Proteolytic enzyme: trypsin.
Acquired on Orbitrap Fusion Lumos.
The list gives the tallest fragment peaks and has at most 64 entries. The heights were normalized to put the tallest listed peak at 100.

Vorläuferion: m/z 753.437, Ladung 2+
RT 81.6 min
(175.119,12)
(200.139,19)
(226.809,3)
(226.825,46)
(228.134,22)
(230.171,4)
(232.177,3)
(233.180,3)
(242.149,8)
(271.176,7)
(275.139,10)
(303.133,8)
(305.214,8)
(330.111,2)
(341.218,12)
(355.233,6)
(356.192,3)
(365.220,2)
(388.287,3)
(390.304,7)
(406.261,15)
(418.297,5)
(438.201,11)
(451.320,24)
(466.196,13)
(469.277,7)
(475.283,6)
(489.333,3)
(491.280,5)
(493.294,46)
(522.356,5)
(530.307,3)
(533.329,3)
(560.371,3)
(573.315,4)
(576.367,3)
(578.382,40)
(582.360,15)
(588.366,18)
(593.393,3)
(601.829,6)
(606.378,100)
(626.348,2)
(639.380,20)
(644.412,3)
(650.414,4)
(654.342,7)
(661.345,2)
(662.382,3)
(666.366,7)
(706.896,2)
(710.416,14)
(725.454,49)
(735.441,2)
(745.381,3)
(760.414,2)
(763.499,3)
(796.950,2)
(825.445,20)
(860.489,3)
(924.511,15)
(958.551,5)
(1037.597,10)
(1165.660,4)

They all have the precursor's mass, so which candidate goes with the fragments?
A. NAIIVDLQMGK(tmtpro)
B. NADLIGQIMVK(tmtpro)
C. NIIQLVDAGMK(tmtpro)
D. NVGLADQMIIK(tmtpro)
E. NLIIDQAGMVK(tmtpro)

C

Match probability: 99%
Explained peaks:
a2	200.139
b2	228.134
whole tag	305.214
b3	341.218
internal IIQ	355.233
y1	451.320
b4	469.277
b5	582.360
y3	639.380
y4	710.416
y5	825.445
b9	924.511
y7	1037.597
y8	1165.660